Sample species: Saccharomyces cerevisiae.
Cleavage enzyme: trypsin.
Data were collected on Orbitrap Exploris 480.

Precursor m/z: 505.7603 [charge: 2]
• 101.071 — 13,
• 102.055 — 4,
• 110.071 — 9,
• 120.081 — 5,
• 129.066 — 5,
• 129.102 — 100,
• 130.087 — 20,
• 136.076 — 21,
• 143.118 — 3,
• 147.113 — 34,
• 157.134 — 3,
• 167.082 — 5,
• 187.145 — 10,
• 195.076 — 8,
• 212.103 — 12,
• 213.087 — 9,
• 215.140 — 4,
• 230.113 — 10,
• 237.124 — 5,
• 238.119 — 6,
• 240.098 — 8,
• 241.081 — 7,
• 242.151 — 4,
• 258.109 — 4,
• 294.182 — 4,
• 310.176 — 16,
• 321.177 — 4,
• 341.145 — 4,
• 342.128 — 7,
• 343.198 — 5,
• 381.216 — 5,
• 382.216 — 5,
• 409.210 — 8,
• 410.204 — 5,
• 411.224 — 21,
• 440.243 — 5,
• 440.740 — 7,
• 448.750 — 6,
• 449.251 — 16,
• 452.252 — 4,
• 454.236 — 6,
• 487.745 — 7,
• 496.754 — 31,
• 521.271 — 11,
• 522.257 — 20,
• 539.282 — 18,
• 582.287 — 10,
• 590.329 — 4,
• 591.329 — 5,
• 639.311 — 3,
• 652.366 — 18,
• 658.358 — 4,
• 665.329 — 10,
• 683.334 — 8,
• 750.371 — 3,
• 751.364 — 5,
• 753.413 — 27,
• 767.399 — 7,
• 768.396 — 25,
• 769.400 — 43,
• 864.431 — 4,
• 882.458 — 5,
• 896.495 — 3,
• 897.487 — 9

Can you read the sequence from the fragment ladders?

Precursor record: m/z 505.7603 | charge 2+ | neutral mass 1009.506 Da.

Reading from the C-terminal end, the y series starts at water plus a proton (19.018):
y1 147.113: +128.095 = K
y2 310.176: +163.063 = Y
y3 411.224: +101.048 = T
y4 539.282: +128.058 = Q
y5 652.366: +113.084 = L/I
y6 753.413: +101.047 = T
y7 882.458: +129.045 = E
What is left from the last y ion to MH+: 128.06 = Q

The matched peptide is QETLQTYK, calculated mass 1009.508 Da. Note that the steps do not separate L from I.

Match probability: 99%
Peak assignments: 101.071: a1 | 102.055: immonium E | 129.102: y1-18 | 130.087: y1-17 | 136.076: immonium Y | 147.113: y1 | 187.145: internal TL-28 | 215.140: internal TL | 230.113: a2 | 240.098: b2-18 | 241.081: b2-17 | 242.151: internal LQ | 258.109: b2 | 310.176: y2 | 341.145: b3-18 | 342.128: b3-17 | 343.198: internal TLQ | 411.224: y3 | 496.754: precursor-18(2+) | 521.271: y4-18 | 522.257: y4-17 | 539.282: y4 | 582.287: b5-18 | 652.366: y5 | 683.334: b6-18 | 753.413: y6 | 882.458: y7